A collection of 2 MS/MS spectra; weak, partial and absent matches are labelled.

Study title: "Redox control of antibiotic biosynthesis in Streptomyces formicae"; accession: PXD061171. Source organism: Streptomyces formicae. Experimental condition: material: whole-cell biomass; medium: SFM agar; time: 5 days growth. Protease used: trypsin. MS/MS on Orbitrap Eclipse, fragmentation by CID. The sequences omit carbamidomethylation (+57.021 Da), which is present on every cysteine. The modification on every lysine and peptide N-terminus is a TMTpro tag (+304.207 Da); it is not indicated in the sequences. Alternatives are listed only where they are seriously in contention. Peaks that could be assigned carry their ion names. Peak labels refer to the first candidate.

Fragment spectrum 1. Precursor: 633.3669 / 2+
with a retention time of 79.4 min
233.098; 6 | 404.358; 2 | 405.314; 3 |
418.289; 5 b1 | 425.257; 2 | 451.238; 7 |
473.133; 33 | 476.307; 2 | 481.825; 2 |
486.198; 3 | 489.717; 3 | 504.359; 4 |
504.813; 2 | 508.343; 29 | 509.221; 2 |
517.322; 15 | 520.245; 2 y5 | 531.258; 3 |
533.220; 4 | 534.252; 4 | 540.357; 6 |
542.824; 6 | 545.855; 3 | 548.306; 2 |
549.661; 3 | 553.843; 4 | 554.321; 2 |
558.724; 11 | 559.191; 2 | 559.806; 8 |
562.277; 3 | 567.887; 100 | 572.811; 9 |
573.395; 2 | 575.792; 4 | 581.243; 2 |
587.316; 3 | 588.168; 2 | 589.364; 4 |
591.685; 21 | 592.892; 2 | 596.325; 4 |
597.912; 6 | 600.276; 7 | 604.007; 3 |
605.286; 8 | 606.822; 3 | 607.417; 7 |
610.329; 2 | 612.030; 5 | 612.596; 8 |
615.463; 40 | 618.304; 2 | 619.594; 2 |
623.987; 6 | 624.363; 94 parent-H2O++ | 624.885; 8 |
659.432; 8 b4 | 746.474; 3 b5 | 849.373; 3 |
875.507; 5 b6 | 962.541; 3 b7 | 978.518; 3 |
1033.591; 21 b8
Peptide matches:
1. IGAISESATL - strong, 85%
2. something else - very weak, 15%
Molecular formula: C49[13C]7H97N11[15N]2O19 | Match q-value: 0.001

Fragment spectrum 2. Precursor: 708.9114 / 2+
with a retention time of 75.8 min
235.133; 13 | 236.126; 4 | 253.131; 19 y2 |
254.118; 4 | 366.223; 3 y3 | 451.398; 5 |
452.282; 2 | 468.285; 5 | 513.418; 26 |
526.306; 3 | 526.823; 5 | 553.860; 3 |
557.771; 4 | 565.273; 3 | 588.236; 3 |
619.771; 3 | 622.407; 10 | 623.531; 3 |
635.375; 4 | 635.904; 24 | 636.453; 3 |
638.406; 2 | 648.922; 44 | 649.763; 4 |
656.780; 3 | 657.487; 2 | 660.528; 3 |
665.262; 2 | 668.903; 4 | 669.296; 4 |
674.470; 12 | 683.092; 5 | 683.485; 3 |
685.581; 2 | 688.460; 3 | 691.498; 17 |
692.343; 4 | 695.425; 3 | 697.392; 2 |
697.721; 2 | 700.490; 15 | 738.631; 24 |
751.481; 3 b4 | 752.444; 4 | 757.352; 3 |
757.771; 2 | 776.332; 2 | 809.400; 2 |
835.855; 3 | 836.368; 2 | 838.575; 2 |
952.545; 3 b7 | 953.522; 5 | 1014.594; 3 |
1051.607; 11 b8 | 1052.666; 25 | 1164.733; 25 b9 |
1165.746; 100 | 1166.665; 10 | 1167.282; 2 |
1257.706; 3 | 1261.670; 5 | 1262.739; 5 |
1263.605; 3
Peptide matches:
1. VALYGSGVLPH - weak, 60%
2. something else - weak, 40%